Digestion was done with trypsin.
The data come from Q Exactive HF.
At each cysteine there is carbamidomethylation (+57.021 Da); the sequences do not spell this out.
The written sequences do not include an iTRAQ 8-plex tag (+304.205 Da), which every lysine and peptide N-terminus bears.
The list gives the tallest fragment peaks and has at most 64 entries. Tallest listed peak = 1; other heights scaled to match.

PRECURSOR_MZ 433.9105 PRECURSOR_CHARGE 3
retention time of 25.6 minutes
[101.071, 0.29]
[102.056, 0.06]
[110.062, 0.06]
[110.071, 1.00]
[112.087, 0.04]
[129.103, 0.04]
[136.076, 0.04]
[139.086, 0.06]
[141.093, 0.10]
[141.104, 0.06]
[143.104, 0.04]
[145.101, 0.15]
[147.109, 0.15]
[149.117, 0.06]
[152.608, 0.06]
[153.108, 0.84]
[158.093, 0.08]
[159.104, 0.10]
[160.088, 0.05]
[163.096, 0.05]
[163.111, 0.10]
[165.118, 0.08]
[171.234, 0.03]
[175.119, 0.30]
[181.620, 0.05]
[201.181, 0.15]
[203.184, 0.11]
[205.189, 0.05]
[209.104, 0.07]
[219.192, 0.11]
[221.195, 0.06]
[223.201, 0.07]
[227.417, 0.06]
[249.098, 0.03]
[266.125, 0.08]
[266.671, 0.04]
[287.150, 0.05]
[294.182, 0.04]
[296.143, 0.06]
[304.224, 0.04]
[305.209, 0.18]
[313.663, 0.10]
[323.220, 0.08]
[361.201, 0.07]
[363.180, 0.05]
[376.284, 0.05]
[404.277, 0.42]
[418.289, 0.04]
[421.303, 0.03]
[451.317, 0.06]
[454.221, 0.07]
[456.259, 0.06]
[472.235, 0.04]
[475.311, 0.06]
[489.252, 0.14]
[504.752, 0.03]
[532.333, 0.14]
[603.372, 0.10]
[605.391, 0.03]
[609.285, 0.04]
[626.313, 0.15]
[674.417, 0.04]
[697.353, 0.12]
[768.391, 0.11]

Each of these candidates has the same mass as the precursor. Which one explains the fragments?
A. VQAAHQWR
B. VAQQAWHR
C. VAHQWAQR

The peptide is VQAAHQWR (A). Ion matches (b and y): 11 for A, 5 for B and 3 for C.

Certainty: 0.99
Fragment assignments: 101.07: imm Q; 110.07: imm H; 112.09: imm R-NH3; 158.09: y1-NH3; 175.12: y1; 209.10: internal AH; 266.13: internal HQ; 313.66: y4²⁺; 361.20: y2; 376.28: a1; 404.28: b1; 472.24: y3-NH3; 489.25: y3; 532.33: b2; 603.37: b3; 609.29: y4-NH3; 626.31: y4; 674.42: b4; 697.35: y5; 768.39: y6